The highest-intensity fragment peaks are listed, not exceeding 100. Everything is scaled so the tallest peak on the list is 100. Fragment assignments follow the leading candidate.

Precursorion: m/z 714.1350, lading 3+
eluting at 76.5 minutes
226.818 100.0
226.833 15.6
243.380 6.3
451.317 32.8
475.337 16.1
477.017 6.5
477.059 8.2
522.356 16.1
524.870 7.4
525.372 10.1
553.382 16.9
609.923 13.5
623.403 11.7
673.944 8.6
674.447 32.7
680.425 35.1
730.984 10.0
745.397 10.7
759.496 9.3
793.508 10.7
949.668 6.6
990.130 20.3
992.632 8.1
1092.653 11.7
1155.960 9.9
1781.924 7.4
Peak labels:
ion	m/z
y1 +K(+304.21)	451.317
y2 +A	522.356
y3 +T	623.403
y4 +G	680.425
y5 +I	793.508
y8 +GLE	1092.653
b3 +(+304.21)-K(+304.21)LV	949.668
b3++	475.337
b4++ +V	524.870
b5++ +G	553.382
b6++ +L	609.923
b7++ +E	674.447
b8++ +I	730.984
b9++ +G	759.496
Suggested sequence: (+304.21)-K(+304.21)LVVGLEIGTAK(+304.21)
Chance of being right: 99%
Modified residues: a TMTpro tag on the N-terminus, a TMTpro tag on K1 and a TMTpro tag on K12; Theoretical neutral mass: 2139.3813 Da; Error: +0.9 ppm; Bonds covered: 9 of 11; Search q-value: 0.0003; Order not fixed by the main ion series: K1-V3

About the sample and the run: Digestion enzyme: trypsin. The instrument used was Orbitrap Fusion Lumos.